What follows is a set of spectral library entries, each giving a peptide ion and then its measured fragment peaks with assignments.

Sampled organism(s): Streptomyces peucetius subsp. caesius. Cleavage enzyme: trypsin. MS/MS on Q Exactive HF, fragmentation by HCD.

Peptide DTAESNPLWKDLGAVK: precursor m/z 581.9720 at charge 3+
120.081	14	?
126.055	11	?
129.102	21	y1-H2O
130.087	12	y1-NH3
136.076	44	?
143.081	17	?
143.118	100	?
143.130	8	?
144.066	43	?
147.113	14	y1
155.082	10	?
159.092	14	W immonium
169.097	13	?
169.134	8	?
171.077	12	?
171.113	41	?
173.092	19	?
175.119	26	?
183.149	10	?
187.071	9	?
187.107	10	?
187.145	28	?
189.087	32	a2
199.071	32	b2-H2O
201.088	28	?
214.118	13	?
215.103	29	?
217.082	16	b2
221.128	14	?
224.112	10	?
224.138	11	?
235.107	8	?
249.124	27	?
265.120	8	?
270.108	10	b3-H2O
286.140	19	?
301.493	9	?
318.146	10	?
361.193	9	?
362.205	9	?
433.171	14	?
451.183	10	?
455.735	16	?
487.325	11	y5
512.279	17	?
531.306	36	?
562.799	11	?
563.829	17	y10^2
602.352	10	y6
664.367	11	y12^2
668.362	18	?
707.371	16	?
730.447	8	y7
796.419	8	?
820.455	10	?
853.452	26	?
910.468	82	?
912.450	10	?
916.523	20	y8
1023.556	30	?
1124.607	28	?
1125.595	16	?
1126.644	19	y10
1127.672	12	?
Estimated confidence: firm

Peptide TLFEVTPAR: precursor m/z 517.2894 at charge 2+
72.082	39	V immonium
74.061	9	a1
84.045	17	E-H2O immonium
84.081	23	?
86.097	100	L/I immonium
101.071	13	?
102.056	18	E immonium
104.053	5	?
110.072	11	?
115.087	4	?
120.081	83	F immonium
123.117	4	?
129.103	56	?
130.065	4	?
130.087	9	?
136.076	11	?
141.103	5	internal PA-CO
143.118	18	?
147.113	14	?
157.134	6	?
158.092	6	y1-NH3
159.092	6	?
169.097	5	internal PA
169.134	3	?
171.113	9	?
173.129	4	internal VT-CO
175.119	28	y1
177.103	54	?
183.150	5	?
185.129	4	?
185.165	6	?
187.107	3	?
187.144	71	a2
197.129	6	b2-H2O
201.123	5	internal VT
205.098	10	?
215.139	23	b2
231.114	4	?
233.165	5	?
240.135	4	?
242.187	19	?
243.135	3	?
246.181	7	?
249.124	16	internal FE-CO
270.182	7	?
277.119	13	internal FE
280.166	4	?
284.684	7	?
301.516	3	?
326.180	8	y3-NH3
343.210	8	y3
344.146	7	?
378.911	3	?
401.216	7	y7-H2O^2
444.257	11	y4
457.231	3	?
473.186	4	?
543.326	24	y5
666.320	8	?
672.368	15	y6
702.405	6	?
765.391	13	?
819.435	23	y7
831.449	7	?
Estimated confidence: firm

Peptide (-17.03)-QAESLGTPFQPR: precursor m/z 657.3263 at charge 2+
93.342	11	?
101.072	20	Q immonium
102.055	13	E immonium
110.071	21	?
120.081	19	F immonium
129.103	24	?
130.050	11	?
136.076	12	?
143.118	75	?
145.097	38	?
159.077	16	?
169.134	19	?
173.092	68	?
173.129	15	?
175.120	51	y1
183.076	34	b2
185.130	13	?
186.087	12	?
197.128	14	?
199.071	21	?
201.124	21	?
217.082	15	?
225.181	37	?
226.120	15	?
242.187	25	?
255.144	13	y2-NH3
256.202	14	?
272.170	35	y2
284.197	13	?
286.176	49	?
301.529	11	?
312.119	19	b3
357.212	21	?
373.186	16	internal PFQ
381.140	44	b4-H2O
399.151	38	b4
441.238	10	?
494.226	13	b5-H2O
530.304	39	?
643.396	14	?
644.351	100	y5
744.436	45	?
745.412	15	?
784.408	39	y7-H2O
802.420	67	y7
859.461	90	?
958.527	56	?
1029.570	50	?
1030.551	20	?
1142.662	12	?
Estimated confidence: good

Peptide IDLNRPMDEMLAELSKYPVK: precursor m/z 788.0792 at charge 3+
169.134	29	internal PV-CO
171.113	11	?
173.092	10	internal AE-CO
173.129	9	?
175.119	9	?
185.128	13	internal LA
197.129	25	internal PV
201.088	19	internal AE
201.124	22	a2
215.139	11	?
216.135	25	internal SK
226.118	11	?
228.135	14	internal LN
229.119	25	b2
246.181	10	y2
301.492	9	?
302.098	8	?
314.171	13	internal LAE
329.219	8	internal LSK
343.234	100	y3
417.757	9	y7^2
488.284	10	y4-H2O
492.281	9	internal LSKY
506.299	57	y4
517.800	16	y9^2
542.759	27	b9^2
570.278	15	?
603.314	18	?
608.278	20	b10^2
612.345	19	b5
621.323	9	?
634.399	15	y5
664.821	8	b11^2
674.349	13	y17^3
692.362	26	?
720.369	19	?
721.427	60	y6
727.346	14	?
834.511	35	y7
842.380	10	?
856.398	14	?
925.527	9	?
955.469	39	b8
963.553	40	y8
971.421	14	?
987.447	12	?
1034.589	58	y9
1056.519	8	a9
1084.511	90	b9
1102.462	12	?
1103.560	9	?
1104.596	18	?
1105.577	9	?
1125.569	12	?
1147.673	19	y10
1187.546	17	?
1215.548	94	b10
1300.629	14	?
1328.632	15	b11
1399.661	15	b12
1438.758	16	?
1439.733	17	?
1440.714	9	?
1528.716	20	b13
Estimated confidence: firm

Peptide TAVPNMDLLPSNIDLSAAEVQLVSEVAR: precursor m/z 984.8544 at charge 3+
212.104	27	internal PN
228.135	13	internal NI
229.129	14	y2-NH3
242.150	9	internal QL
246.157	35	y2
272.162	23	b3
281.126	12	internal PSN-H2O
290.151	13	?
298.142	10	?
299.135	26	internal PSN
301.512	14	?
318.144	25	?
341.220	9	internal VQL
343.145	22	internal PNM
345.225	42	y3
412.222	17	internal LPSN
431.228	10	?
458.170	59	internal PNMD
474.268	35	y4
503.283	18	?
510.226	10	?
527.247	79	internal PSNID
543.266	13	?
561.300	96	y5
571.253	38	internal PNMDL
640.331	35	internal PSNIDL
656.345	17	?
660.369	78	y6
666.328	11	?
667.312	19	?
684.340	75	internal PNMDLL
692.331	9	?
709.351	16	?
727.357	12	?
773.453	74	y7
780.393	10	?
785.392	11	?
824.400	11	b8-H2O
825.394	9	?
838.413	13	?
842.411	17	b8
843.403	9	?
856.429	19	?
857.419	10	?
869.433	12	?
884.491	17	y8-NH3
901.512	100	y8
927.486	11	y26^3
931.484	9	?
937.482	23	b9-H2O
938.472	19	b9-NH3
955.493	55	b9
986.531	13	?
998.473	20	?
1000.580	74	y9
1097.548	14	?
1129.620	69	y10
1200.661	87	y11
1210.578	12	?
1271.694	45	y12
1273.683	9	?
1358.729	47	y13
1471.795	15	?
1586.841	20	y15
Estimated confidence: firm